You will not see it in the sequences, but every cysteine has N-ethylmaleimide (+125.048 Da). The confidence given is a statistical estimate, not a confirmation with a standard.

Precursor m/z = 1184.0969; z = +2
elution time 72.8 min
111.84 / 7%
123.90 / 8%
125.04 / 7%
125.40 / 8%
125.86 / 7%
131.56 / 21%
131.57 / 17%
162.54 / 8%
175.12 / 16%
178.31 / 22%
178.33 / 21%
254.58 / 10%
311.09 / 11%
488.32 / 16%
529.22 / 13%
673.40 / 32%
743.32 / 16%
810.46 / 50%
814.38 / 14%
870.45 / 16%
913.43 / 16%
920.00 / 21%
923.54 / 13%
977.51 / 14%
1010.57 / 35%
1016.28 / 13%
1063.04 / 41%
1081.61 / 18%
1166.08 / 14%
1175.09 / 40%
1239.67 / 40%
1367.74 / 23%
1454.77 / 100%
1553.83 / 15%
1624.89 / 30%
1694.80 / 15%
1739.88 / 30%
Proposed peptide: LEGNDVDAVSQSAASIHGQTLVR (confidence 0.99)
Modifications: none
Elemental formula: C98H163N31O37
Precursor error: -1.4 ppm
Cleavages seen: 16 of 22
Cleavage: one end was not made by the enzyme
Stretches of unproven order: L1-E2, G3-N4, S12-A13, G18-Q19, T20-V22
Fragment matches:
- 175.12: y(1)+
- 488.32: y(4)+
- 529.22: b(5)+
- 673.40: y(6)+
- 743.32: b(7)+
- 810.46: y(7)+
- 870.45: y(17)++
- 913.43: b(9)+
- 920.00: y(18)++
- 923.54: y(8)+
- 977.51: y(19)++
- 1010.57: y(9)+
- 1063.04: y(21)++
- 1081.61: y(10)+
- 1175.09: precursor-H2O++
- 1239.67: y(12)+
- 1367.74: y(13)+
- 1454.77: y(14)+
- 1553.83: y(15)+
- 1624.89: y(16)+
- 1694.80: b(17)+
- 1739.88: y(17)+

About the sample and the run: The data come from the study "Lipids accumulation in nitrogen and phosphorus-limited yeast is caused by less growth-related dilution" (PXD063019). Species in the dataset: Yarrowia lipolytica and Rhodotorula toruloides. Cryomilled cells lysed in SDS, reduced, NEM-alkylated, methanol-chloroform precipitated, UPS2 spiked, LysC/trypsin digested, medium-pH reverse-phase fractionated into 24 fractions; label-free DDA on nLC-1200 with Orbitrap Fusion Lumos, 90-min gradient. Sample details: strain: IFO0880; material: cells; method: label-free data-dependent acquisition, Orbitrap Fusion Lumos. Peptides were produced with trypsin as the protease. Peptide fragmentation: HCD.